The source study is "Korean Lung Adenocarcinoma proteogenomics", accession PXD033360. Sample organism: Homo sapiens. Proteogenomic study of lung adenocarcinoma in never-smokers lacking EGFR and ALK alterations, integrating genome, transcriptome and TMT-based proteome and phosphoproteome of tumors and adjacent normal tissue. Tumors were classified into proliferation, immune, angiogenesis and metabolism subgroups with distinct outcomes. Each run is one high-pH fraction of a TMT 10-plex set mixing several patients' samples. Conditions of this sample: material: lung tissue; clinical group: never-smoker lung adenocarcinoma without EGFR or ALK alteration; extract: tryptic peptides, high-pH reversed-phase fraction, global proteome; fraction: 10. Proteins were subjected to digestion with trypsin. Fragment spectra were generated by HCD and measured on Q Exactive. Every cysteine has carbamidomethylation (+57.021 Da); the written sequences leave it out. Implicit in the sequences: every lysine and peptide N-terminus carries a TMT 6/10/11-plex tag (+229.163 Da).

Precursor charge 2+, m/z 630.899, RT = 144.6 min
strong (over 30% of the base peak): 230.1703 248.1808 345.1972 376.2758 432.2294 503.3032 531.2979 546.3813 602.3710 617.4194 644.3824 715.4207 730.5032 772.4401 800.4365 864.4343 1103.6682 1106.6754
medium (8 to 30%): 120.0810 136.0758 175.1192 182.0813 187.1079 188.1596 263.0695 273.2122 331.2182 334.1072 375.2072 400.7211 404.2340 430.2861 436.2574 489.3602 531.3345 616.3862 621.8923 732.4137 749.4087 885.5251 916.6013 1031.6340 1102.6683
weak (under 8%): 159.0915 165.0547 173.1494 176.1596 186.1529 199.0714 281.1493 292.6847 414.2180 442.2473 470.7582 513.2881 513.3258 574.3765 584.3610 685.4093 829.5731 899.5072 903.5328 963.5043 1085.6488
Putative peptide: DSVLAGLK [firm, 99%]
Modifications: only the fixed ones
Intensity explained: 53%
Backbone bonds with an ion: 7 of 7
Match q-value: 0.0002
Stretches of unproven order: none
Peak identities: int(SV) at 187.1079, whole tag at 230.1703, b1 at 345.1972, y1 at 376.2758, a2 at 404.2340, b2-H2O at 414.2180, b2 at 432.2294, y2 at 489.3602, a3 at 503.3032, b3-H2O at 513.2881, b3 at 531.2979, y3 at 546.3813, a4 at 616.3862, y4 at 617.4194, precursor-H2O^2+ at 621.8923, b4 at 644.3824, b5 at 715.4207, y5 at 730.5032, b6 at 772.4401, y6 at 829.5731, b7 at 885.5251, y7 at 916.6013